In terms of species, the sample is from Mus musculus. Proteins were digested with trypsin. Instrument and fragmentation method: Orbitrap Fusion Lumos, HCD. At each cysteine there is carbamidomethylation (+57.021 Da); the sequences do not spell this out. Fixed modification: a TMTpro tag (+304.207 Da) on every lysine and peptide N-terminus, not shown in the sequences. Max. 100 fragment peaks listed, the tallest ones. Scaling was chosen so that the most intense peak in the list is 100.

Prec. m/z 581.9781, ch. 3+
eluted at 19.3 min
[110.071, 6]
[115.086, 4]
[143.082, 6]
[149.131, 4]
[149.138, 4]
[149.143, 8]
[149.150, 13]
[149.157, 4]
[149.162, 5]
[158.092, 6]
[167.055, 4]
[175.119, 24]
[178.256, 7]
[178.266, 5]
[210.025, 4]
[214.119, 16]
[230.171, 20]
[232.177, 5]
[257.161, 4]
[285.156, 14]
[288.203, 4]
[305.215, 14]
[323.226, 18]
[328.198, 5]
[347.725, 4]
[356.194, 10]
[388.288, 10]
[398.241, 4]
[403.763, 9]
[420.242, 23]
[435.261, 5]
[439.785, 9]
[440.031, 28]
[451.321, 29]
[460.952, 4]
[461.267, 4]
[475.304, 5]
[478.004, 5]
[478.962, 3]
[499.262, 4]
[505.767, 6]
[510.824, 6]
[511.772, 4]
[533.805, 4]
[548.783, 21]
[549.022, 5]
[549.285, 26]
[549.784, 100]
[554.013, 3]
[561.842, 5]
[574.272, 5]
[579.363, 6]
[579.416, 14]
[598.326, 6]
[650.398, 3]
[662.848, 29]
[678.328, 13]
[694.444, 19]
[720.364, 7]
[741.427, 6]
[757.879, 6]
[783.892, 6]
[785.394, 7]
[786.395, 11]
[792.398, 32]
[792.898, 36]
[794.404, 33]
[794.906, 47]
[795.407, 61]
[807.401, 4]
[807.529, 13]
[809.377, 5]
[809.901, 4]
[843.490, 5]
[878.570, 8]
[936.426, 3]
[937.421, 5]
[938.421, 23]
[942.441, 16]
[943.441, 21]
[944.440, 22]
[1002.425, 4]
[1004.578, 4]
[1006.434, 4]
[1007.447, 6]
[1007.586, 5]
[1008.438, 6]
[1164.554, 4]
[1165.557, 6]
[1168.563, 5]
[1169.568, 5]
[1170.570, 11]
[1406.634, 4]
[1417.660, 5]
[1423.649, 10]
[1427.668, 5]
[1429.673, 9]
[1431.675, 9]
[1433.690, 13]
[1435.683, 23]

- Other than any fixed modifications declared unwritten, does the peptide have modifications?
  No, there is none to report.

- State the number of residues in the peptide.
  It contains 9 residues.

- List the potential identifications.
  DEEMEQAKR
Probability: 99%

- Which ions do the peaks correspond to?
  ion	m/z
y1+ +R	175.119
y4++ +QAK	403.763
y6++ +ME	533.805
y7++ +E	598.326
y8++ +E	662.848
b1+ +D	420.242
b2+ +E	549.285
b3+ +E	678.328
y1-NH3+	158.092
cleaved tag	305.215

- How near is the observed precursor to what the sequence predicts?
  +0.4 ppm, based on a calculated m/z of 581.9779.